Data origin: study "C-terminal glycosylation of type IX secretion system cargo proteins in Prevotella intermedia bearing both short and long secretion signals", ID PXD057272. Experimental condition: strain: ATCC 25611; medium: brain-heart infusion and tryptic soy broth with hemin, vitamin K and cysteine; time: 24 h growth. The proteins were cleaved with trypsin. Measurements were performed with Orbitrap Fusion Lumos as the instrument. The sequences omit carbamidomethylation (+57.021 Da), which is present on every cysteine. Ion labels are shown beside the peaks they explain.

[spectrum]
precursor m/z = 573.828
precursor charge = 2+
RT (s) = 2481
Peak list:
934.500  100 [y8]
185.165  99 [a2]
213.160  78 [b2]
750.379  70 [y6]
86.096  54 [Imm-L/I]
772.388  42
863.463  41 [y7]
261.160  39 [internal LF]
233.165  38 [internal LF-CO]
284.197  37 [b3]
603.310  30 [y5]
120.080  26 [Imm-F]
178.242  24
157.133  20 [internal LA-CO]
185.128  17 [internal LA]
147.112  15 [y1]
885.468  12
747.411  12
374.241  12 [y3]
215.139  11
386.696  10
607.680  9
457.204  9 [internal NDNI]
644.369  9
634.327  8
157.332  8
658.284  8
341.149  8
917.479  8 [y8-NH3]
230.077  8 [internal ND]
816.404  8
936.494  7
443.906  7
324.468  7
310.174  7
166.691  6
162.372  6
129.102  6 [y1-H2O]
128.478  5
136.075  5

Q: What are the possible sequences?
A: VLALFNDNIK (confidence 99%)

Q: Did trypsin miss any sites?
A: No missed cleavages.

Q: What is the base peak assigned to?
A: The peak at m/z 934.500 comes from y8, that is, the last 8 residues (ALFNDNIK), charge 1+.

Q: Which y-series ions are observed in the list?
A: y1, y3, y5, y6, y7 and y8.